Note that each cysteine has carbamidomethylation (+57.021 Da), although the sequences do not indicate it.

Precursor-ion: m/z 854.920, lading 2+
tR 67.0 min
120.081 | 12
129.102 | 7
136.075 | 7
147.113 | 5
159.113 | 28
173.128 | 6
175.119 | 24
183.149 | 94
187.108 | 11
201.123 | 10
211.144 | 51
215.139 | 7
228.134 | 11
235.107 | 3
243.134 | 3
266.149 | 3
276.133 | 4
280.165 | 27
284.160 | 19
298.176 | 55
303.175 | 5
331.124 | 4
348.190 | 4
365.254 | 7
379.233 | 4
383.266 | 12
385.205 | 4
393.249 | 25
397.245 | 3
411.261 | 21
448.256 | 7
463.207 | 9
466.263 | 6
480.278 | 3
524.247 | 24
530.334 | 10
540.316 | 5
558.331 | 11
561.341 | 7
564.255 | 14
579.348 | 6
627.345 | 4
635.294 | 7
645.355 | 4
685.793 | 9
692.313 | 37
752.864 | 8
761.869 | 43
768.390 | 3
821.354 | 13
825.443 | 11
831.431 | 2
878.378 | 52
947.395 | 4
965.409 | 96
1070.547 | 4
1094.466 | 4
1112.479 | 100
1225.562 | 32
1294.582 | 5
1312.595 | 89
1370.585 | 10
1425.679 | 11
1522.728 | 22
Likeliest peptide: SVPISLFSGEGATCQR (prob. 99%)
Modified residues: only the fixed ones; Formula: C72H117N21O25S; Explained intensity: 83%; Cleavages seen: 14 of 15; Source protein: Glucose-6-phosphate 1-dehydrogenase (zwf, Q1DDQ9); Protein's organism: Myxococcus xanthus; Measured neutral mass: 1707.825 Da
Fragment matches: 120.081: imm(F) | 159.113: a2 | 173.128: IS-CO internal | 175.119: y1 | 183.149: PI-CO internal | 187.108: b2 | 201.123: IS internal | 211.144: PI internal | 235.107: FS internal | 266.149: b3-H2O | 280.165: PIS-H2O internal | 284.160: b3 | 298.176: PIS internal | 303.175: y2 | 331.124: SGEG internal | 348.190: SLF internal | 379.233: b4-H2O | 397.245: b4 | 411.261: PISL internal | 463.207: y3 | 466.263: b5-H2O | 558.331: PISLF internal | 564.255: y4 | 579.348: b6-H2O | 635.294: y5 | 692.313: y6 | 752.864: y14-H2O^2 | 761.869: y14^2 | 821.354: y7 | 878.378: y8 | 947.395: y9-H2O | 965.409: y9 | 1094.466: y10-H2O | 1112.479: y10 | 1225.562: y11 | 1294.582: y12-H2O | 1312.595: y12 | 1425.679: y13 | 1522.728: y14

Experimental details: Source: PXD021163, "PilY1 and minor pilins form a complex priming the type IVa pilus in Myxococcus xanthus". Sample origin: Myxococcus xanthus DK 1622. Recorded for this sample: strain: DK1622 derivative. The sample was digested using trypsin. Instrument used: Q Exactive.